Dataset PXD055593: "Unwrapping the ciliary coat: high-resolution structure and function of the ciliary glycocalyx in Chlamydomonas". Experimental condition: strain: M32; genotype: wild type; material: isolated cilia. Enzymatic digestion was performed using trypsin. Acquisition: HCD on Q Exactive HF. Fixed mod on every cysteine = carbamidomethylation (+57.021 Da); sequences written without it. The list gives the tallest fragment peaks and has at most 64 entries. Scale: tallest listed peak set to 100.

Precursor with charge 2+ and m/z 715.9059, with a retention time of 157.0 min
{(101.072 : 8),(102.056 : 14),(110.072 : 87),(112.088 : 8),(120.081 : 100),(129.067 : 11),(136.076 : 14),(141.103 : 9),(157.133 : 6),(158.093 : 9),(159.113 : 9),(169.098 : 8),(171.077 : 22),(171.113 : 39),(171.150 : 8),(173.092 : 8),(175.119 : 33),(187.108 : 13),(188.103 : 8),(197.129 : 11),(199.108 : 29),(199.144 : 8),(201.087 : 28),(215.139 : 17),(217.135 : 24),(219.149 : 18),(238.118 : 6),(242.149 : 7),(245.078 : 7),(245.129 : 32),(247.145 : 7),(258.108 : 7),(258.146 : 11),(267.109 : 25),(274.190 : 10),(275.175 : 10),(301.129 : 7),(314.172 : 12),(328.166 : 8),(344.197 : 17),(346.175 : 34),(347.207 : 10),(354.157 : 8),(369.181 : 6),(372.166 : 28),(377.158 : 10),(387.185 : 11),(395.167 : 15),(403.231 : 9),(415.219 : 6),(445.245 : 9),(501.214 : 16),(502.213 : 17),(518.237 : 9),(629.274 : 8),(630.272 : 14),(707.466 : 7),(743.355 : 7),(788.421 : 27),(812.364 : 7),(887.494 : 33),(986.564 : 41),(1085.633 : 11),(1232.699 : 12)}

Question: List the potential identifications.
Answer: TPFVVVALQEATR
Reliability: firm, 99%
Not ruled out: nothing close

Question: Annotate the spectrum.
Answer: imm. Q at 101.07, imm. E at 102.06, imm. R-NH3 at 112.09, imm. F at 120.08, y1-NH3 at 158.09, a2 at 171.11, y1 at 175.12, b2 at 199.11, b3-H2O at 328.17, internal PFV at 344.20, b3 at 346.18, y3 at 347.21, b4 at 445.25, y7 at 788.42, y8 at 887.49, y9 at 986.56, y10 at 1085.63, y11 at 1232.70

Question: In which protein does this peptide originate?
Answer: Dynein alpha chain, flagellar outer arm (ODA11, Q39610), residues 4250 to 4262; number of other genes with the same peptide: 1.

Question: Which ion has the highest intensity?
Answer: The peak at m/z 120.081 is assigned to imm. F, which represents the immonium ion of phenylalanine.

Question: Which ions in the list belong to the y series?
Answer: y1, y3, y7, y8, y9, y10 and y11.